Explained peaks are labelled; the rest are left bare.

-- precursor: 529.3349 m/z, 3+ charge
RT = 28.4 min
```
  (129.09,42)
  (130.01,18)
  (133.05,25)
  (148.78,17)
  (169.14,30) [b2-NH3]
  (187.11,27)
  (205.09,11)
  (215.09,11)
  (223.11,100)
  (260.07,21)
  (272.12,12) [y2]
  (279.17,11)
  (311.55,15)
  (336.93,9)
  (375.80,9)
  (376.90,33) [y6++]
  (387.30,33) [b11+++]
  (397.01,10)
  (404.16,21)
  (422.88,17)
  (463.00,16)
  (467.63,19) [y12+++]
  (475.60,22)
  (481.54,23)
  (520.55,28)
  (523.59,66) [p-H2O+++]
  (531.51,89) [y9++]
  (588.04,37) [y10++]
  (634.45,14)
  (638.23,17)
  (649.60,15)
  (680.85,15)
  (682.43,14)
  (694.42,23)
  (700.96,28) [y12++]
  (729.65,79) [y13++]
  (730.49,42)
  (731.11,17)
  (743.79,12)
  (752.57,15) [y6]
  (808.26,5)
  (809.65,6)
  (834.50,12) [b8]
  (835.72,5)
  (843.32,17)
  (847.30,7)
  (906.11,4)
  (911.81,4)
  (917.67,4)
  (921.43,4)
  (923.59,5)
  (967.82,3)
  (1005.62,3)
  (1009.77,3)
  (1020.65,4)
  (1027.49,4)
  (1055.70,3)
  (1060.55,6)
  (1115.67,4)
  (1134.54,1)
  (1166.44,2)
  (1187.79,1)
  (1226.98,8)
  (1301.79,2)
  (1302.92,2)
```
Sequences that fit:
1) KGPELPLVPVKRPR (99%)
Modified residues: none | Elemental formula: C73H128N22O17 | Bond coverage: 7 of 13 | Protein: U5 small nuclear ribonucleoprotein 40 kDa protein (Snrnp40, Q6PE01) | Residues: 8-21 | Measured neutral mass: 1584.983 Da

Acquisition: Species of origin: Mus musculus. The sample: strain: Swiss; material: brain synaptic membrane fraction; time: postnatal day 15; extract: immunoprecipitation, on-bead tryptic digest. Enzymatic digestion was performed using trypsin. Acquisition: HCD on Orbitrap Fusion Lumos. Fragments were measured at unit resolution, so match them within 0.5 m/z.